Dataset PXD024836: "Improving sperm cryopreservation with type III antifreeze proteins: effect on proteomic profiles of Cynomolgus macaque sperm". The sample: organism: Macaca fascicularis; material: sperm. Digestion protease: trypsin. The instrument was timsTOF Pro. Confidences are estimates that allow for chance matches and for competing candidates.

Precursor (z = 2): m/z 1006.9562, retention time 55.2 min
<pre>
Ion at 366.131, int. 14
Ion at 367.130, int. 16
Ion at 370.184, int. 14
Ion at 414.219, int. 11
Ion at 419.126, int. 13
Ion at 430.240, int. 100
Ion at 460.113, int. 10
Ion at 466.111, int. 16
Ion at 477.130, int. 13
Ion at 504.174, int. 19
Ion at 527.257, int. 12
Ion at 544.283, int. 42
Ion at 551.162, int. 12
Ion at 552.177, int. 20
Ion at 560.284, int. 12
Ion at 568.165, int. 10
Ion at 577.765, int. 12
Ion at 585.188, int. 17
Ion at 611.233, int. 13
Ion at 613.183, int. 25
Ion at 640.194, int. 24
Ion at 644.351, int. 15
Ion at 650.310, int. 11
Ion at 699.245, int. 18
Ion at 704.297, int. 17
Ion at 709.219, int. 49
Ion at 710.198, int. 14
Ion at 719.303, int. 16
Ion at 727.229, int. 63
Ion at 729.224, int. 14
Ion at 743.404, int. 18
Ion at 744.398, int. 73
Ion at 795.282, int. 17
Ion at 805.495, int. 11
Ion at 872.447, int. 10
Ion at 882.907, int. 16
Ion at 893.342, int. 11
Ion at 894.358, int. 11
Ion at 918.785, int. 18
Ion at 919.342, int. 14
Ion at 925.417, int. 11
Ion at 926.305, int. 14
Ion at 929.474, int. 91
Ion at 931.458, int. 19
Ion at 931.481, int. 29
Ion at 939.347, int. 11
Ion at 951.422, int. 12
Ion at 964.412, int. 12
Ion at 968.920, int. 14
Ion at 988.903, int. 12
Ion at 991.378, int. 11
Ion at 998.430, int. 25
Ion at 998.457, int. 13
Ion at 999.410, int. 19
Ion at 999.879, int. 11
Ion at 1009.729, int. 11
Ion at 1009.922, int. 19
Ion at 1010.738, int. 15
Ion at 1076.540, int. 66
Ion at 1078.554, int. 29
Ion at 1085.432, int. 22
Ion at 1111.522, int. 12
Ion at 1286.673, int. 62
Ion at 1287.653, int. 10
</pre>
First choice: SYDC(cam)SNPLFGQTVNPWK, 99%
Mods: carbamidomethylation on C4 | Elemental formula: C90H129N23O28S | Calculated monoisotopic mass: 2011.9098 Da | Share of listed intensity explained: 49% | Precursor neutral mass: 2011.898 Da | Order taken from the database: S1-D3, C4-S5, P7-L8, T12-V13, P15-K17
Peak annotations: y3 at 430.240; y8 at 929.474; y6 at 744.398; y9 at 1076.540; b6 at 727.229; y11 at 1286.673; b6-H2O at 709.219; y4 at 544.283; b5 at 613.183; precursor-NH3^2+ at 998.430; a5 at 585.188; b6-NH3 at 710.198; b8-H2O at 919.342; b3 at 366.131; y4-NH3 at 527.257; y7 at 872.447